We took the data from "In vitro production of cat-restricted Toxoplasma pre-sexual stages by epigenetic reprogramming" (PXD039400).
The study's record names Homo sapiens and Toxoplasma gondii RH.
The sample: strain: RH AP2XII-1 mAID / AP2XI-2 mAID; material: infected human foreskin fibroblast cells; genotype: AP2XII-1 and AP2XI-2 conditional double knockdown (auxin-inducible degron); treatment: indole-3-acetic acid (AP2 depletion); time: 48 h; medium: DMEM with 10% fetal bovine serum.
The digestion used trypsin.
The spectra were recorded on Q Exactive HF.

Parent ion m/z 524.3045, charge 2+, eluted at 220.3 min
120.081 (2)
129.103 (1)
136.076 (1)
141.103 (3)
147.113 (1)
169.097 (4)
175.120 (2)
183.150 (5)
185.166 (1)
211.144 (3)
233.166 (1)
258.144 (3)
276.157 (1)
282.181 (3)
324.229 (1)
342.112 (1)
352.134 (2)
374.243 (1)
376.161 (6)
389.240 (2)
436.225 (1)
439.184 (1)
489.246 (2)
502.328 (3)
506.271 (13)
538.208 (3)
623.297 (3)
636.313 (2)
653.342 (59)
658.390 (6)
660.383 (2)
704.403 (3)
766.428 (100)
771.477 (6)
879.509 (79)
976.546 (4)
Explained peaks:
175.120	y(1)
506.271	y(3)
653.342	y(4)
766.428	y(5)
879.509	y(6)
169.097	b(2)
282.181	b(3)
376.161	y(2)-NH3
489.246	y(3)-NH3
636.313	y(4)-NH3
141.103	a(2)
183.150	int PL-CO
211.144	int PL
324.229	int PLL
374.243	int LLF
120.081	immonium F
Proposed sequence: APLLFLW[Dioxidation]R
Confidence in the match: strong
PTMs: dioxidation on W7 | Explained intensity: 86% | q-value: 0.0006 | Source protein: lipoate--protein ligase (BN1205_019270, V4ZW02) | Species: Toxoplasma gondii | Precursor neutral mass: 1046.594 Da | Stretches of unproven order: A1-P2, L6-W7